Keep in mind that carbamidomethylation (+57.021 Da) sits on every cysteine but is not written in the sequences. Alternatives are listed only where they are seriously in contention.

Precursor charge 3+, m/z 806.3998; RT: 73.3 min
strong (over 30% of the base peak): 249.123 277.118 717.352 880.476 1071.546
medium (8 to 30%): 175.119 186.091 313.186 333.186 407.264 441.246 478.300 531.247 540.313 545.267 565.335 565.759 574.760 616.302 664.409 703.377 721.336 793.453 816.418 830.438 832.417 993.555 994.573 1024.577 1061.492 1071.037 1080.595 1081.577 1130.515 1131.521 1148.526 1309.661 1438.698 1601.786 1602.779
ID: FEPSKQVYEGGDSISEVSAFIK
Match confidence: almost certain
Mods: none
Precursor error: -0.9 ppm
Cleavages seen: 13 of 21
From protein: Protein disulfide-isomerase (A0A7M7G183)
Taxon: Nasonia vitripennis
Neutral mass: 2416.178 Da
Fragment ions:
| m/z | ion |
|---|---|
| 880.48 | y(8) |
| 249.12 | a(2) |
| 1071.55 | y(20)++ isotope |
| 277.12 | b(2) |
| 717.35 | b(6) |
| 1071.04 | y(20)++ |
| 565.34 | y(5) |
| 993.56 | y(9) |
| 540.31 | int. PSKQV |
| 664.41 | y(6) |
| 1309.66 | y(13) |
| 1080.60 | y(10) |
| 793.45 | y(7) |
| 816.42 | b(7) |
| 703.38 | int. PSKQVY |
| 1148.53 | b(10)-NH3 |
| 1602.78 | y(15) isotope |
| 407.26 | y(3) |
| 574.76 | b(10)-NH3++ |
| 313.19 | int. PSK |
| 1601.79 | y(15) |
| 441.25 | int. PSKQ |
| 1438.70 | y(14) |
| 478.30 | y(4) |

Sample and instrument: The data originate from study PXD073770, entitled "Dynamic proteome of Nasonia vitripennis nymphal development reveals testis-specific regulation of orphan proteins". Sample species: Nasonia vitripennis. Protease used: trypsin. The experiment used Q Exactive HF as its mass spectrometer.